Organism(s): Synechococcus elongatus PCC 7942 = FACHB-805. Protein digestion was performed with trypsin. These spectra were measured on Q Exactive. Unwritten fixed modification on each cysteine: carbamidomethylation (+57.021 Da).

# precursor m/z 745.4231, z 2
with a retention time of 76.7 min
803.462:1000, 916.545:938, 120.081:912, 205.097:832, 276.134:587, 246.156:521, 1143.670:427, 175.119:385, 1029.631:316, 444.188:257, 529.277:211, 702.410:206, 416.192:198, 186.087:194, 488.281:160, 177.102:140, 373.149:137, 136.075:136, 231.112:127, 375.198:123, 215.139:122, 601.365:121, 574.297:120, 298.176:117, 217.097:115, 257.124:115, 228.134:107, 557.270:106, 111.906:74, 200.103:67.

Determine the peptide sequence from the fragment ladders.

The neutral mass of the precursor (m/z 745.4231, 2+) is 1488.832 Da.

Here is the y series, read from the C-terminus and starting from water plus a proton (19.018):
y1 175.119: +156.101 = R
y2 246.156: +71.037 = A
y3 375.198: +129.042 = E
y4 488.281: +113.083 = L/I
y5 601.365: +113.084 = L/I
y6 702.410: +101.045 = T
y7 803.462: +101.052 = T
y8 916.545: +113.083 = L/I
y9 1029.631: +113.086 = L/I
y10 1143.670: +114.039 = N
Spacing between the final y ion and MH+: 346.17 = residues left unassigned

Here is the b series, read from the N-terminus and starting from a proton (1.007):
b2 205.097: +204.090 = a gap that may be F + G (this step gives no order)
b3 276.134: +71.037 = A
b? 574.297: +298.163 = residues left unassigned

Given the precursor mass, the b ion at 276.134 and the y ion at 1143.670 break bonds that are 71.04 apart: A

That gives {204.090}AANLLTTLLEAR; these steps do not settle the rest. Read L as L or I.

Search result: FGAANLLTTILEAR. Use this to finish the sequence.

204.090: FG, 204.090 by calculation
Whole peptide: calculated 1488.830 Da, measured 1488.832.

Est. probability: 99%
Peak assignments:
| m/z | ion |
|---|---|
| 175.119 | y1 |
| 246.156 | y2 |
| 375.198 | y3 |
| 488.281 | y4 |
| 601.365 | y5 |
| 702.410 | y6 |
| 803.462 | y7 |
| 916.545 | y8 |
| 1029.631 | y9 |
| 1143.670 | y10 |
| 205.097 | b2 |
| 276.134 | b3 |
| 574.297 | b6 |
| 444.188 | b5-NH3 |
| 557.270 | b6-NH3 |
| 177.102 | a2 |
| 186.087 | int. AN |
| 200.103 | int. GAA |
| 215.139 | int. LT |
| 228.134 | int. NL |
| 257.124 | int. AAN |
| 120.081 | imm F |